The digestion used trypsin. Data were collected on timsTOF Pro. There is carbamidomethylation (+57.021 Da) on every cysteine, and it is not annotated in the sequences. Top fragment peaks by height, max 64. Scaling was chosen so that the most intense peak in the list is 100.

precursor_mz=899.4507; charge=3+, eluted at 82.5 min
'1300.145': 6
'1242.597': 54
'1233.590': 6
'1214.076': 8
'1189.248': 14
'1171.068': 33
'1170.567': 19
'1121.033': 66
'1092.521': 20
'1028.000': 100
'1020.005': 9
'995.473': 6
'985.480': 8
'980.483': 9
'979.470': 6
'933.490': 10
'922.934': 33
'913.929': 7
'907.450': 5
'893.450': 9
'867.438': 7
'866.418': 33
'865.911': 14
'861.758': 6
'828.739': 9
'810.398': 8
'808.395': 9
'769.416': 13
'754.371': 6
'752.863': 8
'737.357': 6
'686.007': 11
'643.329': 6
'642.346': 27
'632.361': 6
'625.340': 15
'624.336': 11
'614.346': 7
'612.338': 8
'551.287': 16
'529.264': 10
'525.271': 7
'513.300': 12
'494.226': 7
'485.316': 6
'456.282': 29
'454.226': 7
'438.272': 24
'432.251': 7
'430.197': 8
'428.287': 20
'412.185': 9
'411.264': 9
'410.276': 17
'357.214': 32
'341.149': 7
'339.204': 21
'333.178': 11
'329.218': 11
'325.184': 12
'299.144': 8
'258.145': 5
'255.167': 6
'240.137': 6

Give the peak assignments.
258.145 y2-H2O+
325.184 internal PIN
329.218 a4+
333.178 y3+
339.204 b4-H2O+
357.214 b4+
412.185 internal NPEA
428.287 a5+
432.251 y4+
438.272 b5-H2O+
454.226 internal EPIN
456.282 b5+
513.300 b6+
614.346 y6-H2O+
624.336 b7-H2O+
632.361 y6+
642.346 b7+
752.863 y12++
769.416 y7+
865.911 y14++
893.450 precursor-H2O+++
913.929 y15-H2O++
922.934 y15++
979.470 y16++
1028.000 y17++
1092.521 y18++
1121.033 y19++
1170.567 y20++
1171.068 y20++ isotope
1214.076 y21++
1233.590 y22-H2O++
1242.597 y22++

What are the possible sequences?
VLGSVGEPINPEAWEWYHTVVGEK, almost certain, 99%

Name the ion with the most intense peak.
The m/z 1028.000 peak is y17++, meaning the last 17 residues (PINPEAWEWYHTVVGEK), charge 2+.

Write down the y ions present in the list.
y3, y4, y6, y7, y12, y14, y15, y16, y17, y18, y19, y20, y21 and y22.